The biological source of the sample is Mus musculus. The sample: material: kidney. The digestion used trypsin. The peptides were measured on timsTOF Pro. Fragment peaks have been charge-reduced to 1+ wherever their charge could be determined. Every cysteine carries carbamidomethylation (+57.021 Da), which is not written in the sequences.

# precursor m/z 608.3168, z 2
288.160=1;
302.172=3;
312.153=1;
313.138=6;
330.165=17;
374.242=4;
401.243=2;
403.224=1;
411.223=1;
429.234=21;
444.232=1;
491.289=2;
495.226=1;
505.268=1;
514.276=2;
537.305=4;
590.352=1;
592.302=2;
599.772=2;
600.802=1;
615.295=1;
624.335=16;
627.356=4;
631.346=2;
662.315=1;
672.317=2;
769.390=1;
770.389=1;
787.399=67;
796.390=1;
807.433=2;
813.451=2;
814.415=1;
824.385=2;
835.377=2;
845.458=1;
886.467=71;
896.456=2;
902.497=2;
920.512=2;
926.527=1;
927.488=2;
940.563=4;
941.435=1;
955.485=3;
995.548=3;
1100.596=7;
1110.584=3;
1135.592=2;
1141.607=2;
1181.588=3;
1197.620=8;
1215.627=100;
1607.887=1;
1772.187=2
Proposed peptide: DK(hib)VYSYLNK
Assignment confidence: strong, 90%
PTMs: hydroxyisobutyrylation on K2 | Molecular formula: C56H86N12O18 | Error: +0.6 ppm | Matched intensity: 82% | Bonds covered: 7 of 8 | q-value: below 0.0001 | Protein: NPC intracellular cholesterol transporter 2 (Npc2, Q9Z0J0) | Residues: 104-112 | Neutral mass: 1214.619 Da | Order not fixed by the main ion series: N8-K9
Annotated peaks:
- 302.172: a2
- 312.153: b2-H2O
- 313.138: b2-NH3
- 330.165: b2
- 374.242: y3
- 401.243: a3
- 411.223: b3-H2O
- 429.234: b3
- 537.305: y4
- 592.302: b4
- 624.335: y5
- 769.390: y6-H2O
- 787.399: y6
- 824.385: b6-H2O
- 886.467: y7
- 927.488: a7
- 955.485: b7
- 1100.596: y8
- 1215.627: precursor